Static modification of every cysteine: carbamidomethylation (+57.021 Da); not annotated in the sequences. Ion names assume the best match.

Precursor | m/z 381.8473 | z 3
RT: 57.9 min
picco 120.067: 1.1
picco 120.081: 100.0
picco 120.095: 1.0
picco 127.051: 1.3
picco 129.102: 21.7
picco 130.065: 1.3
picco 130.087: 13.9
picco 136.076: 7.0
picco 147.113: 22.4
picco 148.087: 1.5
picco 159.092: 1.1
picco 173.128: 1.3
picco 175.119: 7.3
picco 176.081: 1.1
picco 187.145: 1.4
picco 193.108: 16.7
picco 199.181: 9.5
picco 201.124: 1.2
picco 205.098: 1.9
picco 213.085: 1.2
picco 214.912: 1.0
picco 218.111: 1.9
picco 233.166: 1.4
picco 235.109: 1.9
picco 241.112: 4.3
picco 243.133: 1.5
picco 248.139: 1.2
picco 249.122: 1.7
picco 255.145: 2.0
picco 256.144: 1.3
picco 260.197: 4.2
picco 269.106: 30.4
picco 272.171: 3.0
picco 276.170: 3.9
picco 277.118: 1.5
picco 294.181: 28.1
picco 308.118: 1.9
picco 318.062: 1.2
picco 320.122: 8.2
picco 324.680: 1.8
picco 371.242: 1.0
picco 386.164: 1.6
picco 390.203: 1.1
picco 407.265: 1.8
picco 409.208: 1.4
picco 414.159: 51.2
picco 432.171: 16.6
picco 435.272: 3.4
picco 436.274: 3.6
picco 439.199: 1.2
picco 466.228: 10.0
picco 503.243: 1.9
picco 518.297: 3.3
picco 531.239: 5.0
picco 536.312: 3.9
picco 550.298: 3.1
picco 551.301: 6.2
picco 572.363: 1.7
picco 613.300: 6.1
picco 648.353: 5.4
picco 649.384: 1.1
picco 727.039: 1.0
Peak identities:
147.113  y1 +K
294.181  y2 +F
409.208  y3 +D
466.228  y4 +G
613.300  y5 +F
269.106  b2 +HM
432.171  b3 +Y
531.239  b4 +V
129.102  y1-H2O
130.087  y1-NH3
276.170  y2-H2O
414.159  b3-H2O
241.112  a2
503.243  a4
205.098  internal FG
320.122  internal FGD
120.081  imm F
136.076  imm Y
Putative peptide: HMYVFGDFK (firm)
Modifications: none
Share of listed intensity explained: 75%
Backbone bonds with an ion: 7 of 8
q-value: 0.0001
Protein: Endoplasmic reticulum resident protein 44 (Erp44, Q9D1Q6)
Location: 328-336
Organism: Mus musculus
Order taken from the database: H1-M2

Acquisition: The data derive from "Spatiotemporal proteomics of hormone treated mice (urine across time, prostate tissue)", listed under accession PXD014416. The sample derives from Mus musculus. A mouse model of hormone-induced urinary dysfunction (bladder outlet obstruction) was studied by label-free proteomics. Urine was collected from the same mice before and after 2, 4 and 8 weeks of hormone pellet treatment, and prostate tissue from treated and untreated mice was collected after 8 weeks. Sample conditions: material: prostate; treatment: untreated; time: 8 weeks. The proteins had been digested by trypsin. Fragmentation: HCD; instrument: Q Exactive.